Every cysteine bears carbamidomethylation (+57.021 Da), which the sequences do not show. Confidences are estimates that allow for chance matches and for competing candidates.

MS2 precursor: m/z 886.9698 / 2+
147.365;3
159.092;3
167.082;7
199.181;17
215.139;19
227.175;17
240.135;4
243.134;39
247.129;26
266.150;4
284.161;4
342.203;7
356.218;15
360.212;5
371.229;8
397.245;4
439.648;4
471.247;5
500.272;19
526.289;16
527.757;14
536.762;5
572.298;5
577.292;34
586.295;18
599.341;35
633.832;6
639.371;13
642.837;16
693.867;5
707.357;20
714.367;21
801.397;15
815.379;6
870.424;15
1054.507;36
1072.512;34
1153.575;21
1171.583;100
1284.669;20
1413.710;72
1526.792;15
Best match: KEIEVDSSPSVLEILD [90%]
Chemical formula: C77H129N17O30; Monoisotopic mass: 1771.9091 Da; Mass error: +9.0 ppm; Explained intensity: 96%; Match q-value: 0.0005
Explained peaks: {"b11": 1171.58, "b13": 1413.71, "int. EI": 243.13, "b10-H2O": 1054.51, "b5": 599.34, "b10": 1072.51, "b11-H2O 2+": 577.29, "y2": 247.13, "b6": 714.37, "b11-H2O": 1153.58, "b13 2+": 707.36, "b12": 1284.67, "int. EI-CO": 215.14, "b4": 500.27, "b11 2+": 586.30, "int. IL": 227.18, "int. IL-CO": 199.18, "int. PSVLE": 526.29, "b12 2+": 642.84, "b14": 1526.79, "b8-H2O": 870.42, "b7": 801.40, "int. LEI": 356.22, "b10-H2O 2+": 527.76, "int. PSVLEI": 639.37, "b3": 371.23, "y3-H2O": 342.20, "b12-H2O 2+": 633.83, "y4-H2O": 471.25, "y3": 360.21, "b10 2+": 536.76, "int. PSV-H2O": 266.15, "int. PSV": 284.16, "int. PSVL": 397.25, "b2-H2O": 240.14}

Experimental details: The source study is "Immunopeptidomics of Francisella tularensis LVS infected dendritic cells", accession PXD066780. MHC-II (I-Ab) complexes were immunoprecipitated with Y-3P antibody, acid-eluted and cleaned by SCX and C18 solid-phase extraction. Bacterial pellets were lysed in SDC and digested with Lys-C/trypsin. Nano-LC C18 reversed phase with positive-mode HCD DDA on a Q Exactive. These peptides were analyzed without prior protease digestion. The spectra were recorded on Q Exactive.